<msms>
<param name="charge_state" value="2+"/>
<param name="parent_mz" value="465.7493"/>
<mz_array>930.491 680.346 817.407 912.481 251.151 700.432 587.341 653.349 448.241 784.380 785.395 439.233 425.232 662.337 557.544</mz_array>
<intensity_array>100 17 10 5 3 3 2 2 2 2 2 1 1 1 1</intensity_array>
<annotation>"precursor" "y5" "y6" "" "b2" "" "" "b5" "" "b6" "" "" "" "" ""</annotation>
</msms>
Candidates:
* LHK[hydroxyisobutyryl]MGMK (prob. 80%)
Precursor neutral mass: 929.484 Da

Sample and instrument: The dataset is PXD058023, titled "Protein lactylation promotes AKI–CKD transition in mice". The sample analysed here came from Mus musculus. Sample details: material: kidney. For digestion, trypsin was used. MS/MS acquired on timsTOF Pro. Fragment m/z values are singly charged equivalents where a charge could be assigned, and as recorded otherwise.